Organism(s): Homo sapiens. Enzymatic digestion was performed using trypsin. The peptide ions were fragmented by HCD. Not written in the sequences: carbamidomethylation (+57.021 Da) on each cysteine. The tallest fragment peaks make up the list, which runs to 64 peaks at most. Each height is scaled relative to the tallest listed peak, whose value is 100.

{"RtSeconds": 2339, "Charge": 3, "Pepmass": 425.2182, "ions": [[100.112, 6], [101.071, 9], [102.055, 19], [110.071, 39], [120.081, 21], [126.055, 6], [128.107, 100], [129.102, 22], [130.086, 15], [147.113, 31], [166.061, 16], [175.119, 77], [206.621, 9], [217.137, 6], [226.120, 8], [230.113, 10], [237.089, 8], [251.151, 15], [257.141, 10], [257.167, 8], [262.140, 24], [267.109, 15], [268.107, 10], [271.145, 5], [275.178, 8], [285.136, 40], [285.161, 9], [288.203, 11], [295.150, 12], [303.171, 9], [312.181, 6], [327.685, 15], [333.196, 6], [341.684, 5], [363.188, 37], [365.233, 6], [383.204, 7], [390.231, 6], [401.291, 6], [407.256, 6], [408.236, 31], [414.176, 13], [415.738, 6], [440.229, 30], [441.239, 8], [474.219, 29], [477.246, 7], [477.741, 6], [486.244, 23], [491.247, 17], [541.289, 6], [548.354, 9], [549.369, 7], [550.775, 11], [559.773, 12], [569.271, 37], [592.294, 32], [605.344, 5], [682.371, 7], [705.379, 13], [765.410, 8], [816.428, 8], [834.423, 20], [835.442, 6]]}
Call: (+42.01)-IFHELTQTDK, 0.99
Molecular formula: C57H88N14O19 | Monoisotopic mass: 1272.6350 Da | Order not fixed by the main ion series: none
Fragment annotation: 147.113 y1; 262.140 y2; 363.188 y3; 491.247 y4; 592.294 y5; 705.379 y6; 834.423 y7; 486.244 y8++; 559.773 y9++; 303.171 b2; 440.229 b3; 569.271 b4; 285.136 b4++; 341.684 b5++; 129.102 y1-H2O; 130.086 y1-NH3; 474.219 y4-NH3; 550.775 y9-H2O++; 285.161 b2-H2O; 383.204 b6-H2O++; 128.107 a1; 275.178 a2; 230.113 internal TQ; 267.109 internal HE; 414.176 internal FHE; 101.071 imm(Q); 102.055 imm(E); 110.071 imm(H); 120.081 imm(F)